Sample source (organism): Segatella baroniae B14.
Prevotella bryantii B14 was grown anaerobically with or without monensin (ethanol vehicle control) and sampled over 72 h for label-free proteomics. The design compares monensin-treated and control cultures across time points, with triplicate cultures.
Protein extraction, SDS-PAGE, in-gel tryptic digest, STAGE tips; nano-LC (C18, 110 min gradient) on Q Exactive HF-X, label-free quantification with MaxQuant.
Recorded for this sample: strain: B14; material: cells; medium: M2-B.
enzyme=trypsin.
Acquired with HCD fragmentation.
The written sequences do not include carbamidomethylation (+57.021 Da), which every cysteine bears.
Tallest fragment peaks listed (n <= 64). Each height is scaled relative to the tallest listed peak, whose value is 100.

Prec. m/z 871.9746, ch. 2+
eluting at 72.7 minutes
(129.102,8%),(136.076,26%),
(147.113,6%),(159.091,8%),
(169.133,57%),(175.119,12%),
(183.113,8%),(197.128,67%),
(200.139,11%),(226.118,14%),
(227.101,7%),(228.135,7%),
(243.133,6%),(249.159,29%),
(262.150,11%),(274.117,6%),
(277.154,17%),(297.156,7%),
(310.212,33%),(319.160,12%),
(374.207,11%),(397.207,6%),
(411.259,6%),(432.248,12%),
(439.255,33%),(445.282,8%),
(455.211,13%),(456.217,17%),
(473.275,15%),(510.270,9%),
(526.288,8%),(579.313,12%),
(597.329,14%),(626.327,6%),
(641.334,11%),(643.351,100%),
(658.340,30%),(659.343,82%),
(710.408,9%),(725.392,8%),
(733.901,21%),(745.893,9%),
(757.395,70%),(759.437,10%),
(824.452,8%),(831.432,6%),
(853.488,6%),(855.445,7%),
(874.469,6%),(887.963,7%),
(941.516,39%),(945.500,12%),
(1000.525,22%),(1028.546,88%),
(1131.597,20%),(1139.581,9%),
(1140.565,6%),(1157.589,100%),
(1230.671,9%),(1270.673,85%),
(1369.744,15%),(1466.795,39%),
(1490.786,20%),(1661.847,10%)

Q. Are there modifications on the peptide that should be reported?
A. Modifications to report: none.

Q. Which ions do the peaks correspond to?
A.
136.076 → imm(Y)
169.133 → internal PV-CO
175.119 → y1
197.128 → internal PV
200.139 → internal LN-CO
228.135 → internal LN
243.133 → internal IE
249.159 → a2
262.150 → y2
277.154 → b2
310.212 → internal LPV
374.207 → b3
439.255 → internal PVIE
445.282 → a4
473.275 → b4
526.288 → internal PVIES
626.327 → y6-NH3
643.351 → y6
725.392 → y14-NH3++
733.901 → y14++
757.395 → y7
941.516 → y9
1028.546 → y10
1139.581 → y11-H2O
1140.565 → y11-NH3
1157.589 → y11
1270.673 → y12
1369.744 → y13
1466.795 → y14

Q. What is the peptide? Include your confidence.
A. YLPVIESALNPNAVSR
Reliability: very strong, 99%
Also possible: nothing close

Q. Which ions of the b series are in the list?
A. b2, b3 and b4.